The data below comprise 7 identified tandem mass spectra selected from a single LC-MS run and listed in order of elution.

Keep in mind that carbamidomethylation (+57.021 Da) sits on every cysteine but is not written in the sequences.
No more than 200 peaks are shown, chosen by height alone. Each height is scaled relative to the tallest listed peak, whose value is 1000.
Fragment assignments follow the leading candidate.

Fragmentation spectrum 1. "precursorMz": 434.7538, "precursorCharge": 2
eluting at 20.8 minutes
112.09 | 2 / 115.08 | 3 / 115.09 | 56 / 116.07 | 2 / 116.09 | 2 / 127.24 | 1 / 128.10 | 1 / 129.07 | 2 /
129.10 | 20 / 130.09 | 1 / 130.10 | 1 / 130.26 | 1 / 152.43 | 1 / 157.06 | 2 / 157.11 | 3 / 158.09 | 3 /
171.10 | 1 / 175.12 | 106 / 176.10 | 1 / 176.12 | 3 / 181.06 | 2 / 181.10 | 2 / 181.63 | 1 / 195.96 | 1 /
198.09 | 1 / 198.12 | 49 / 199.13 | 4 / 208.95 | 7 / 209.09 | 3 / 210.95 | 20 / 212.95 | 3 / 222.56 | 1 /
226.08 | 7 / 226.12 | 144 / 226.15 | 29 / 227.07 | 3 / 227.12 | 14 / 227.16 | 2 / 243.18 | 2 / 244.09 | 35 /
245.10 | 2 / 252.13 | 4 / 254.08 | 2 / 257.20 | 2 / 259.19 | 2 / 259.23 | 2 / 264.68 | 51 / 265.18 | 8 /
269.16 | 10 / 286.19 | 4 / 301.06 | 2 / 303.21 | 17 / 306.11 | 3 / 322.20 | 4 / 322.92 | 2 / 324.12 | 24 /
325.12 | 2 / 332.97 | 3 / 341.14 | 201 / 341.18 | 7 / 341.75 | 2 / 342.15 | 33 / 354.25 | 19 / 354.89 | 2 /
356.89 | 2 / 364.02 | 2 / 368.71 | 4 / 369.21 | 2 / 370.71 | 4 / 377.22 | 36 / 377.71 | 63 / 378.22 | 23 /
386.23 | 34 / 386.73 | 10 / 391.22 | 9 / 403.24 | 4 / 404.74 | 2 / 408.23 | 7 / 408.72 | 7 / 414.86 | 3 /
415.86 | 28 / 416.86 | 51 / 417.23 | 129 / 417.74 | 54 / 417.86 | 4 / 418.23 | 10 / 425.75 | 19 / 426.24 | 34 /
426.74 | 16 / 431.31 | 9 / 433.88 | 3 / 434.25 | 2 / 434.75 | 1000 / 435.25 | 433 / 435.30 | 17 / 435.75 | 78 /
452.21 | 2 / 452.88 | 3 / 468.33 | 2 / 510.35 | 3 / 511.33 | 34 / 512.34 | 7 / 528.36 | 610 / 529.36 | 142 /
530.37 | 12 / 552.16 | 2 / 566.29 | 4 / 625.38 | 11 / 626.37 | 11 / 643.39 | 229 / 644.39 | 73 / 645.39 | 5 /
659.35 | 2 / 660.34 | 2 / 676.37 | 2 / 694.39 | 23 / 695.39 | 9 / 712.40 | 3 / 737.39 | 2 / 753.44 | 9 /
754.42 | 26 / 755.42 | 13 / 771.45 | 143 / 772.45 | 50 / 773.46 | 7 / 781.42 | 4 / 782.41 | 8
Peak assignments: 175.12 y1, 303.21 y2, 431.31 y3, 528.36 y4, 264.68 y4 2+, 643.39 y5, 322.20 y5 2+, 771.45 y6, 386.23 y6 2+, 226.12 b2, 341.14 b3, 566.29 b5, 694.39 b6, 157.11 y1-H2O, 158.09 y1-NH3, 286.19 y2-NH3, 510.35 y4-H2O, 511.33 y4-NH3, 625.38 y5-H2O, 626.37 y5-NH3, 753.44 y6-H2O, 754.42 y6-NH3, 377.22 y6-H2O 2+, 377.71 y6-NH3 2+, 209.09 b2-NH3, 324.12 b3-NH3, 676.37 b6-H2O, 198.12 a2, 425.75 precursor-H2O 2+, 426.24 precursor-NH3 2+, 434.75 precursor 2+, 226.15 internal PK, 244.09 internal QD, 257.20 internal KK, 341.18 internal DPK, 354.25 internal PKK, 112.09 immonium R-NH3, 176.12 y1 13C, 199.13 a2 13C, 227.12 b2 13C, 227.16 internal PK 13C, 245.10 internal QD 13C, 265.18 y4 2+ 13C, 325.12 b3-NH3 13C, 342.15 b3 13C, 378.22 y6-NH3 2+ 13C, 386.73 y6 2+ 13C, 426.74 precursor-NH3 2+ 13C, 435.25 precursor 2+ 13C, 435.75 precursor 2+ 13C2, 512.34 y4-NH3 13C, 529.36 y4 13C, 530.37 y4 13C2, 644.39 y5 13C, 645.39 y5 13C2, 695.39 b6 13C, 755.42 y6-NH3 13C, 772.45 y6 13C
Leading candidate: PQDPKKR
Conf.: almost certain, 99%
Mass error: +0.5 ppm
Protein: Maleylacetoacetate isomerase (GSTZ1, O43708)
Observed mass: 867.493 Da

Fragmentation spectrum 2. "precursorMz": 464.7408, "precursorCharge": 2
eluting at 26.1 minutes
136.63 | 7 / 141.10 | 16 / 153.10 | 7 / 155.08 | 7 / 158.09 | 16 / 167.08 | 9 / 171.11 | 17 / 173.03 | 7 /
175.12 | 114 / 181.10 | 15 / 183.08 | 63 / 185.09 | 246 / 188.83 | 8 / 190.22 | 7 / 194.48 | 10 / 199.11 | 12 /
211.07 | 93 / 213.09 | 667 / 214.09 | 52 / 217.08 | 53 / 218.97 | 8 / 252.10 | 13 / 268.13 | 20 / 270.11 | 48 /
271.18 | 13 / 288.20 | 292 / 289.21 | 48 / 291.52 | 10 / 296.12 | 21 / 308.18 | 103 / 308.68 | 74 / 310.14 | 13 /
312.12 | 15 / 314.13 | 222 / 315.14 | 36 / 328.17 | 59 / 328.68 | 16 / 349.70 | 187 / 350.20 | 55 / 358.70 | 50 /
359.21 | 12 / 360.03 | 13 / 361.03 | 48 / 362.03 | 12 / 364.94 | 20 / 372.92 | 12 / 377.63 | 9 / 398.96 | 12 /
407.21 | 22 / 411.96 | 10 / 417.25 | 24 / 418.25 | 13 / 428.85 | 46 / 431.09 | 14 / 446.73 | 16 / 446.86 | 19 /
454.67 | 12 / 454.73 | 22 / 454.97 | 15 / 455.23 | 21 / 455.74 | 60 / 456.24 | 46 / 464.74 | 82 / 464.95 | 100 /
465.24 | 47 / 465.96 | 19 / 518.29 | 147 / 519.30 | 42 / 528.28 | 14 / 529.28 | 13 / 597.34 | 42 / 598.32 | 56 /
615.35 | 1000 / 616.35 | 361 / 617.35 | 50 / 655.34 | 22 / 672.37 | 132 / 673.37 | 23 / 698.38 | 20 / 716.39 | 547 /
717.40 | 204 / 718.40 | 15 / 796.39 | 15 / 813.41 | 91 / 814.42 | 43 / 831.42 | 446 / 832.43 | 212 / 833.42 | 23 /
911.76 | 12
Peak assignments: 175.12 y1, 288.20 y2, 417.25 y3, 518.29 y4, 615.35 y5, 308.18 y5 2+, 716.39 y6, 358.70 y6 2+, 831.42 y7, 213.09 b2, 314.13 b3, 158.09 y1-NH3, 271.18 y2-NH3, 598.32 y5-NH3, 698.38 y6-H2O, 349.70 y6-H2O 2+, 813.41 y7-H2O, 407.21 y7-H2O 2+, 296.12 b3-H2O, 185.09 a2, 455.74 precursor-H2O 2+, 464.74 precursor 2+, 171.11 internal TP-CO, 181.10 internal TP-H2O, 199.11 internal TP, 217.08 internal DT, 214.09 b2 13C, 289.21 y2 13C, 308.68 y5 2+ 13C, 315.14 b3 13C, 350.20 y6-H2O 2+ 13C, 418.25 y3 13C, 456.24 precursor-H2O 2+ 13C, 465.24 precursor 2+ 13C, 519.30 y4 13C, 616.35 y5 13C, 617.35 y5 13C2, 717.40 y6 13C, 718.40 y6 13C2, 814.42 y7-H2O 13C, 832.43 y7 13C, 833.42 y7 13C2
Leading candidate: PDTPTELR
Conf.: almost certain, 99%
Mass error: +1.0 ppm
Protein: Maleylacetoacetate isomerase (GSTZ1, O43708)
Observed mass: 927.467 Da

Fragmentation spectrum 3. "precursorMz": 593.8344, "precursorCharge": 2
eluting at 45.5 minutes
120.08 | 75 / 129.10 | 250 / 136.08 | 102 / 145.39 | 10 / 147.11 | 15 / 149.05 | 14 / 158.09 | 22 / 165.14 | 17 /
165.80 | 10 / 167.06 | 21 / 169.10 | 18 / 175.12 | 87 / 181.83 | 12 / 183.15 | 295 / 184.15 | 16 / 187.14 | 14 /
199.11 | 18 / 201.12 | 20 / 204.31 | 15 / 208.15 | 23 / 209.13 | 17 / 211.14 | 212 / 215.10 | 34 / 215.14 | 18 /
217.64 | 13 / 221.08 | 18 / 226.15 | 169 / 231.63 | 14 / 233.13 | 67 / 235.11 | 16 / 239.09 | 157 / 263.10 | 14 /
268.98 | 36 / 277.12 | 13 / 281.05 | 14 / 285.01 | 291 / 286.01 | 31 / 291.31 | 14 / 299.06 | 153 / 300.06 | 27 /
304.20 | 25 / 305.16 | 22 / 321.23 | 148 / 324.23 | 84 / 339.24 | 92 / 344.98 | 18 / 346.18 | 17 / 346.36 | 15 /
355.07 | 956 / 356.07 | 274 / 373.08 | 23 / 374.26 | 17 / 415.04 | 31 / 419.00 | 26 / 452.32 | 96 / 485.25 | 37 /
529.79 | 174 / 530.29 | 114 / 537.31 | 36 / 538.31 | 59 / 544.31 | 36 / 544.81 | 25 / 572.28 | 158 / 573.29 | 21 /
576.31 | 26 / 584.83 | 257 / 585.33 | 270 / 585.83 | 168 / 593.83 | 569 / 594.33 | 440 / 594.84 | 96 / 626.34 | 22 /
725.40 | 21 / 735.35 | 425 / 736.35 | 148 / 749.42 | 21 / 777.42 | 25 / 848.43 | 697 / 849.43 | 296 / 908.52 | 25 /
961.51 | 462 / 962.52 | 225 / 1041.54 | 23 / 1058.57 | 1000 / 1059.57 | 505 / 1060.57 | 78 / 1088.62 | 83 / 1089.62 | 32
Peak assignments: 175.12 y1, 485.25 y3, 572.28 y4, 735.35 y5, 848.43 y6, 961.51 y7, 1058.57 y8, 529.79 y8 2+, 226.15 b2, 339.24 b3, 452.32 b4, 158.09 y1-NH3, 305.16 y2-NH3, 1041.54 y8-NH3, 208.15 b2-H2O, 209.13 b2-NH3, 321.23 b3-H2O, 584.83 precursor-H2O 2+, 585.33 precursor-NH3 2+, 593.83 precursor 2+, 183.15 internal PI-CO, 211.14 internal PI, 324.23 internal PIL, 120.08 immonium F, 136.08 immonium Y, 184.15 internal PI-CO 13C, 530.29 y8 2+ 13C, 585.83 precursor-NH3 2+ 13C, 594.33 precursor 2+ 13C, 594.84 precursor 2+ 13C2, 736.35 y5 13C, 849.43 y6 13C, 962.52 y7 13C, 1059.57 y8 13C, 1060.57 y8 13C2
Leading candidate: KPILYSYFR
Conf.: almost certain, 99%
Mass error: -0.3 ppm
Protein: Maleylacetoacetate isomerase (GSTZ1, O43708)
Observed mass: 1185.654 Da

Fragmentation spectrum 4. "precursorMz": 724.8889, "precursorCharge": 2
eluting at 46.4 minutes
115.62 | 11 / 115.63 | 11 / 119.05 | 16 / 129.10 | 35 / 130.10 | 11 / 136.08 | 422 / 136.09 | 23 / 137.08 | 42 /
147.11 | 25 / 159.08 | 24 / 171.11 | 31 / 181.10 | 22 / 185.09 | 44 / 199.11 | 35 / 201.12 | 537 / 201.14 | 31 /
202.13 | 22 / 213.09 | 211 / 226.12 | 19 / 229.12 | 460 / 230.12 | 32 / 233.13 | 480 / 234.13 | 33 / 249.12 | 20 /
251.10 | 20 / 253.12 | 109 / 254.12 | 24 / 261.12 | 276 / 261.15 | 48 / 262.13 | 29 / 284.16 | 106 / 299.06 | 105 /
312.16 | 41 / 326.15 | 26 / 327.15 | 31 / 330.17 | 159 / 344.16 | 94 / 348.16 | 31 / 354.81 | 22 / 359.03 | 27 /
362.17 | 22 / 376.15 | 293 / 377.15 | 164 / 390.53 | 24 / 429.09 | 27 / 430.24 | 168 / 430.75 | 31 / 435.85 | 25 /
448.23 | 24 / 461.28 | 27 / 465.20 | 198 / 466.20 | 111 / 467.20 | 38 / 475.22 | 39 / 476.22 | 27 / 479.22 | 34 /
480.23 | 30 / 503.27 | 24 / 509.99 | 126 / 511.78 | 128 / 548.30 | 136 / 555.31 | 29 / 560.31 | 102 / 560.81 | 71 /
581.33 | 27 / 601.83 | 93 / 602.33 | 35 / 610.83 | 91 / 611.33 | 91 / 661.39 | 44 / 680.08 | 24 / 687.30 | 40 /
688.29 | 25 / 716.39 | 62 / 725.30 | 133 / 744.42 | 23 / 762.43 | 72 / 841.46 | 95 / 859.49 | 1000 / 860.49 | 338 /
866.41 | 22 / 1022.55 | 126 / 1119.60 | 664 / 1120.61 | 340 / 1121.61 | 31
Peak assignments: 147.11 y1, 261.15 y2, 461.28 y4, 548.30 y5, 661.39 y6, 762.43 y7, 859.49 y8, 430.24 y8 2+, 1022.55 y9, 511.78 y9 2+, 1119.60 y10, 560.31 y10 2+, 610.83 y11 2+, 229.12 b2, 330.17 b3, 129.10 y1-H2O, 744.42 y7-H2O, 503.27 y9-NH3 2+, 601.83 y11-H2O 2+, 312.16 b3-H2O, 201.12 a2, 171.11 internal TP-CO, 181.10 internal TP-H2O, 199.11 internal TP, 233.13 internal PY-CO, 261.12 internal PY, 344.16 internal TPY-H2O, 362.17 internal TPY, 136.08 immonium Y, 137.08 immonium Y 13C, 202.13 a2 13C, 230.12 b2 13C, 234.13 internal PY-CO 13C, 262.13 internal PY 13C, 430.75 y8 2+ 13C, 560.81 y10 2+ 13C, 602.33 y11-H2O 2+ 13C, 611.33 y11 2+ 13C, 860.49 y8 13C, 1120.61 y10 13C, 1121.61 y10 13C2
Leading candidate: DLTPYPTISSINK
Conf.: highly likely, 90%
Mass error: +5.1 ppm
Protein: Maleylacetoacetate isomerase (GSTZ1, O43708)
Observed mass: 1447.763 Da

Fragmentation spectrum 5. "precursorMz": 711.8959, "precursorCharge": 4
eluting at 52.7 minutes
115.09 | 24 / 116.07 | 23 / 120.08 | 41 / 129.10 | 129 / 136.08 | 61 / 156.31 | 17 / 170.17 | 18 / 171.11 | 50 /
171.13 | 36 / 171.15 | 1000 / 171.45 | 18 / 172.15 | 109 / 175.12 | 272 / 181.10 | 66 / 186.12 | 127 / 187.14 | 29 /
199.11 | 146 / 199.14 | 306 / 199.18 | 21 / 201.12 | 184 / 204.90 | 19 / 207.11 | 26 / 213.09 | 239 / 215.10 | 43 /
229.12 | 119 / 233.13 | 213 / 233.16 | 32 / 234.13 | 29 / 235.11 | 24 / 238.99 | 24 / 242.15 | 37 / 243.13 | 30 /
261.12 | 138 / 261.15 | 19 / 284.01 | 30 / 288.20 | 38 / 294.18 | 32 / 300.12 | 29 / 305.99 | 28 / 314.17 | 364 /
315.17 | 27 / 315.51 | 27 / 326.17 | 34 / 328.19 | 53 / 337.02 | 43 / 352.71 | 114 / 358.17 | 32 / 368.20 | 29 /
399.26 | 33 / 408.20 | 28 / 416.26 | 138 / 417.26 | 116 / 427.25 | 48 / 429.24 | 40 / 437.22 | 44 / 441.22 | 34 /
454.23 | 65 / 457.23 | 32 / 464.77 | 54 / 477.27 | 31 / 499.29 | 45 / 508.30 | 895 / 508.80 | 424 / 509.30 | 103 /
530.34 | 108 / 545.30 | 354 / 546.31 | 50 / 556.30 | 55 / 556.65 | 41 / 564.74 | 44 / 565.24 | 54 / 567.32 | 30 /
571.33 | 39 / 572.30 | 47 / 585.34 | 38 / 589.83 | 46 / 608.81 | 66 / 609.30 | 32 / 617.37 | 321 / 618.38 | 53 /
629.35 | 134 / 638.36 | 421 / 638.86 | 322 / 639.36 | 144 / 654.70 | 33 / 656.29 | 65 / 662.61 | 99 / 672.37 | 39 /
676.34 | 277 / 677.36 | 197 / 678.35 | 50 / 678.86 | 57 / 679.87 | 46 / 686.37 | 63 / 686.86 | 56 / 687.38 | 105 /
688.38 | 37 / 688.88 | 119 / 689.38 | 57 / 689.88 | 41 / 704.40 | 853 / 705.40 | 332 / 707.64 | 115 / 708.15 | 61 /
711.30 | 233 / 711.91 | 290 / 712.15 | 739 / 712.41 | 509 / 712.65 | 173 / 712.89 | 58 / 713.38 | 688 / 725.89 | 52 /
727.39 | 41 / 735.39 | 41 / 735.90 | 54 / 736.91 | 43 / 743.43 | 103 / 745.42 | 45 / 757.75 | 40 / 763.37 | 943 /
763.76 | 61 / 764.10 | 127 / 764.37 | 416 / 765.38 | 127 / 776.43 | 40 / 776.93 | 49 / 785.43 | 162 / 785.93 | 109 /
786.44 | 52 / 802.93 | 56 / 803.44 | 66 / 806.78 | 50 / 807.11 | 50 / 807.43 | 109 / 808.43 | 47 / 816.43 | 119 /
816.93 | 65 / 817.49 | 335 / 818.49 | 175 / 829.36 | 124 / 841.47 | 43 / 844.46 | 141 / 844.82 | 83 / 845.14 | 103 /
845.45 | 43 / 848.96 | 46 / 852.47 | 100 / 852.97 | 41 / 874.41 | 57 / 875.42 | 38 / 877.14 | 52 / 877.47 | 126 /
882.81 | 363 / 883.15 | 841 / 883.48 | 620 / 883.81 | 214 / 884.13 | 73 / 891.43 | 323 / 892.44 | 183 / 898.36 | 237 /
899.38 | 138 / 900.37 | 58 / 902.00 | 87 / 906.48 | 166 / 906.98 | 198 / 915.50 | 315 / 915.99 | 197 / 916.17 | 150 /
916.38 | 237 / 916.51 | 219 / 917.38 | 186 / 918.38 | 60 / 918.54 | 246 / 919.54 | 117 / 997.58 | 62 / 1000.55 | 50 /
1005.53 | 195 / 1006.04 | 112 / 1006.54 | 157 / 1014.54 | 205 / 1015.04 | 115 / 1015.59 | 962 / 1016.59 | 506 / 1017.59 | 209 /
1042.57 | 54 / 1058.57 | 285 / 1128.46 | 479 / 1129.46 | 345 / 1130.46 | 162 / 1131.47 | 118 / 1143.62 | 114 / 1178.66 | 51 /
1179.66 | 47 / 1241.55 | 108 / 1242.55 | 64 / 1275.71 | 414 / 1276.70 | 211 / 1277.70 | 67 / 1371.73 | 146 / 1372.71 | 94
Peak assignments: 175.12 y1, 417.26 y3, 530.34 y4, 617.37 y5, 704.40 y6, 352.71 y6 2+, 817.49 y7, 918.54 y8, 1015.59 y9, 508.30 y9 2+, 1178.66 y10, 589.83 y10 2+, 1275.71 y11, 638.36 y11 2+, 688.88 y12 2+, 745.42 y13 2+, 802.93 y14 2+, 852.47 y15 2+, 678.35 b12 2+, 785.43 b14 2+, 556.30 b15 3+, 915.50 b16 2+, 1014.54 b18 2+, 687.38 y6-NH3, 997.58 y9-H2O, 499.29 y9-H2O 2+, 629.35 y11-H2O 2+, 725.89 b13-H2O 2+, 906.48 b16-H2O 2+, 1005.53 b18-H2O 2+, 707.64 precursor-NH3 4+, 328.19 internal VDL, 429.24 internal VDLT, 572.30 internal PYPTI, 120.08 immonium F, 136.08 immonium Y, 508.80 y9 2+ 13C, 509.30 y9 2+ 13C2, 618.38 y5 13C, 638.86 y11 2+ 13C, 639.36 y11 2+ 13C2, 678.86 b12 2+ 13C, 689.38 y12 2+ 13C, 689.88 y12 2+ 13C2, 705.40 y6 13C, 785.93 b14 2+ 13C, 786.44 b14 2+ 13C2, 803.44 y14 2+ 13C, 818.49 y7 13C, 852.97 y15 2+ 13C, 906.98 b16-H2O 2+ 13C, 915.99 b16 2+ 13C, 919.54 y8 13C, 1006.04 b18-H2O 2+ 13C, 1006.54 b18-H2O 2+ 13C2, 1015.04 b18 2+ 13C, 1016.59 y9 13C, 1017.59 y9 13C2, 1179.66 y10 13C
Leading candidate: PQVANAERFKVDLTPYPTISSINKR
Conf.: highly likely, 90%
Mass error: +8.8 ppm
Protein: Maleylacetoacetate isomerase (GSTZ1, O43708)
Observed mass: 2843.554 Da

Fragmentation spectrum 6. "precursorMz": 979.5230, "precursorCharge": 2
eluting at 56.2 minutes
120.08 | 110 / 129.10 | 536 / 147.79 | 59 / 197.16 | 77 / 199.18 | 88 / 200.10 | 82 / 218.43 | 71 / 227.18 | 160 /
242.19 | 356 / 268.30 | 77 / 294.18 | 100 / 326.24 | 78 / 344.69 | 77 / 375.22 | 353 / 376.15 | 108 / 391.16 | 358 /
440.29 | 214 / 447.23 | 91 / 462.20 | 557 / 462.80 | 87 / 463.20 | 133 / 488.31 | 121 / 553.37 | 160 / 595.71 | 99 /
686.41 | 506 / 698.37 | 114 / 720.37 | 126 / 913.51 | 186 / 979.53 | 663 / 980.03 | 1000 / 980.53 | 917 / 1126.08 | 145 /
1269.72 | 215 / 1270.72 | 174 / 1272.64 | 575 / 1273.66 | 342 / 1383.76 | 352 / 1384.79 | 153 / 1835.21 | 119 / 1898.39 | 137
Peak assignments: 375.22 y3, 488.31 y4, 686.41 y6, 1269.72 y11, 1383.76 y12, 391.16 b3, 462.20 b4, 1272.64 b11, 979.53 precursor 2+, 200.10 internal QA, 242.19 internal LK, 440.29 internal PTLK, 553.37 internal PTLKI, 120.08 immonium F, 463.20 b4 13C, 980.03 precursor 2+ 13C, 980.53 precursor 2+ 13C2, 1270.72 y11 13C
Leading candidate: DFQALNPMKQVPTLKID
Conf.: highly likely, 90%
Mass error: -1.4 ppm
Protein: Maleylacetoacetate isomerase (GSTZ1, O43708)
Observed mass: 1957.031 Da

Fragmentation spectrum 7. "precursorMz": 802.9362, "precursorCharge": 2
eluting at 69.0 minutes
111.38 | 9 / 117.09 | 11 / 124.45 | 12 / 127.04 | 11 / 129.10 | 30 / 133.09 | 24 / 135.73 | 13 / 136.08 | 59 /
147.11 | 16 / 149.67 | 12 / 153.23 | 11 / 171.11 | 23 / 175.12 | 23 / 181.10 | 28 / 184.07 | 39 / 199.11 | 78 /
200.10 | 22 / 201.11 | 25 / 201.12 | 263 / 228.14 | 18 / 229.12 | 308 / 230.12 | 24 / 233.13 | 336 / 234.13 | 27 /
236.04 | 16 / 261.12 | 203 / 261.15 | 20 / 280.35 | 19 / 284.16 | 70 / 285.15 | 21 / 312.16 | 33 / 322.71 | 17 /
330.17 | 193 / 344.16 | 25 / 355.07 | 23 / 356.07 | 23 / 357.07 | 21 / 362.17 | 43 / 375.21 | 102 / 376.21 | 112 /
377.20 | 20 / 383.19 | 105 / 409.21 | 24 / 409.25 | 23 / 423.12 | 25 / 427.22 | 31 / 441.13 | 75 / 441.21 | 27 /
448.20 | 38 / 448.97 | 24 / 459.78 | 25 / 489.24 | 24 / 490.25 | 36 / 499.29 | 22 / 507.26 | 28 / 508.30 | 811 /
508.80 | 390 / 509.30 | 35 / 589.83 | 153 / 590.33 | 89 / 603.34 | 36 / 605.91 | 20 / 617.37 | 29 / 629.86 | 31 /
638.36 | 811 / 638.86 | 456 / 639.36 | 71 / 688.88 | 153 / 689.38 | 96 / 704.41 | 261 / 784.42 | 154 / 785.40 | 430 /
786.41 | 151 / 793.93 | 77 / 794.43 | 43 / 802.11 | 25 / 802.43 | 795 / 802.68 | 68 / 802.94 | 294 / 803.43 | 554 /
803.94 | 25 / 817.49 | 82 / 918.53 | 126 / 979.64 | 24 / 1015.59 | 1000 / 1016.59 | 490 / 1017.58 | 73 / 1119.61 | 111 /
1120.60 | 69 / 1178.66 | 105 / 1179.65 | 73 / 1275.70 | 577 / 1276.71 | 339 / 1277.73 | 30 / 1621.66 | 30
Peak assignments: 175.12 y1, 617.37 y5, 704.41 y6, 817.49 y7, 409.25 y7 2+, 918.53 y8, 459.78 y8 2+, 1015.59 y9, 508.30 y9 2+, 1178.66 y10, 589.83 y10 2+, 1275.70 y11, 638.36 y11 2+, 688.88 y12 2+, 229.12 b2, 330.17 b3, 427.22 b4, 499.29 y9-H2O 2+, 312.16 b3-H2O, 409.21 b4-H2O, 201.12 a2, 793.93 precursor-H2O 2+, 802.94 precursor 2+, 171.11 internal TP-CO, 181.10 internal TP-H2O, 199.11 internal TP, 228.14 internal IN, 233.13 internal PY-CO, 261.12 internal PY, 344.16 internal TPY-H2O, 362.17 internal TPY, 136.08 immonium Y, 230.12 b2 13C, 234.13 internal PY-CO 13C, 508.80 y9 2+ 13C, 509.30 y9 2+ 13C2, 590.33 y10 2+ 13C, 638.86 y11 2+ 13C, 639.36 y11 2+ 13C2, 689.38 y12 2+ 13C, 794.43 precursor-H2O 2+ 13C, 1016.59 y9 13C, 1179.65 y10 13C, 1276.71 y11 13C
Leading candidate: DLTPYPTISSINKR
Conf.: almost certain, 99%
Mass error: +0.5 ppm
Protein: Maleylacetoacetate isomerase (GSTZ1, O43708)
Observed mass: 1603.858 Da

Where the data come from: The sample is from Homo sapiens. Fragmentation = HCD.